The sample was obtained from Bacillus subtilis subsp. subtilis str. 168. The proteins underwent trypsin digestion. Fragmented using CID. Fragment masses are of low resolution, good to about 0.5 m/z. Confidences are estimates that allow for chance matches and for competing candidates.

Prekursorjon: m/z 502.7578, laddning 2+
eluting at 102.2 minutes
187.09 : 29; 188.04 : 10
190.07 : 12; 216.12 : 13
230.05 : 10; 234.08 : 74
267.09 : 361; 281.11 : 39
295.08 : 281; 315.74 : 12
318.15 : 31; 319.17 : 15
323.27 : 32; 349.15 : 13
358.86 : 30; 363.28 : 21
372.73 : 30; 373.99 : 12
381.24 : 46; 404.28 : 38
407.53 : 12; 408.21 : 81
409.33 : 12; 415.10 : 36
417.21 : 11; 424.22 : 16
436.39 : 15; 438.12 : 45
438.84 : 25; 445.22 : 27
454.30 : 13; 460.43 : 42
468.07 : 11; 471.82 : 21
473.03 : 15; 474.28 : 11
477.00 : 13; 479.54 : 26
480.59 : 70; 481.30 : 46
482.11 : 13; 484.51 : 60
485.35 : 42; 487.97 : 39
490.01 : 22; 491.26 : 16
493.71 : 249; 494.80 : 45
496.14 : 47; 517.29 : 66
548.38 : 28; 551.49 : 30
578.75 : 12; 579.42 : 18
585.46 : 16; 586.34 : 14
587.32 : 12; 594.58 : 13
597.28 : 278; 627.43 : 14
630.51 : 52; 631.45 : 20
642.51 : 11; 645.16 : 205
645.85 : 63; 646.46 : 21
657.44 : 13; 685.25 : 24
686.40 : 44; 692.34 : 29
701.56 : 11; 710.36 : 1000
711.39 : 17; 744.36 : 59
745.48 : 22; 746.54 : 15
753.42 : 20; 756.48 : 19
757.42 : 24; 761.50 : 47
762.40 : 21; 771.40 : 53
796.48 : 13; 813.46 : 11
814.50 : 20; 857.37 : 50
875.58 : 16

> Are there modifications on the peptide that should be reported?
No, none.

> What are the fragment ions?
234.08  y2+ +SK
496.14  y4+ +FD
597.28  y5+ +T
710.36  y6+ +L
857.37  y7+ +F
295.08  b2+ +FF
408.21  b3+ +L
771.40  b6+ +TFD
692.34  y6-H2O+
267.09  a2+
481.30  a4+
493.71  p-H2O++
409.33  b3+ iso1
711.39  y6+ iso1

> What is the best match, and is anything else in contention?
FFLTFDSK
Match confidence: 99%

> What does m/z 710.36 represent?
For m/z 710.36, the assignment is y6+: the last 6 residues (LTFDSK), charge 1+.

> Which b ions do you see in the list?
b2, b3 and b6.

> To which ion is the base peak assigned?
The ion y6+ gives the peak at m/z 710.36; it corresponds to the last 6 residues (LTFDSK), charge 1+.

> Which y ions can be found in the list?
y2, y4, y5, y6 and y7.